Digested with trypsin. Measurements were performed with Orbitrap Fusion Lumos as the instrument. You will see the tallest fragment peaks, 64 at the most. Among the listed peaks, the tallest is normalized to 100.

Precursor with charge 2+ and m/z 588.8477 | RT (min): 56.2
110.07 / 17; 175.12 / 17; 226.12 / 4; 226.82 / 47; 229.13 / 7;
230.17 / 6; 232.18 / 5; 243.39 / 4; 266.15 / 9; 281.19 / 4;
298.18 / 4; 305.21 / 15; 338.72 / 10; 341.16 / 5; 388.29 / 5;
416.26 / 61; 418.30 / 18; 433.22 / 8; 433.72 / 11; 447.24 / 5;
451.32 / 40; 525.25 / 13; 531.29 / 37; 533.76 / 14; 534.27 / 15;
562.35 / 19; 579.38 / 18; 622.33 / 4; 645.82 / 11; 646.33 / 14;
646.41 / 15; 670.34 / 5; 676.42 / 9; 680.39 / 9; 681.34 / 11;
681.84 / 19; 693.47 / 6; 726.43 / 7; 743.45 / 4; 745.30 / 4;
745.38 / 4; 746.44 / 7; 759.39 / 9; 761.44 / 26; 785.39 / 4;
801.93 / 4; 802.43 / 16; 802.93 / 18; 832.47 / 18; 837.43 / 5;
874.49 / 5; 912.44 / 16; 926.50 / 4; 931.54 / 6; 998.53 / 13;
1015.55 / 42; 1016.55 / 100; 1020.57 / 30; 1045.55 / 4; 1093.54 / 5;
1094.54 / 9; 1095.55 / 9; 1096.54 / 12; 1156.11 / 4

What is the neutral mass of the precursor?
Evaluating 2 × (m/z − 1.00728) gives 1175.681 Da.

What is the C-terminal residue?
R, that is, arginine.

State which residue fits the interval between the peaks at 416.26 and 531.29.
Gap 115.03: aspartate (D), residue mass 115.03.

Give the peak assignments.
y1+ +R = 175.12; y4+ +AVA = 416.26; y5+ +D = 531.29; y5++ = 266.15; y7+ +ID = 759.39; b1+ +(tmtpro)-I = 418.30; b3+ +ID = 646.41; b4+ +D = 761.44; b5+ +A = 832.47; b6+ +V = 931.54; y2-NH3+ = 229.13; cleaved tag = 305.21

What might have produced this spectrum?
(tmtpro)-IIDDAVAR
Conf.: secure
Alternatives: none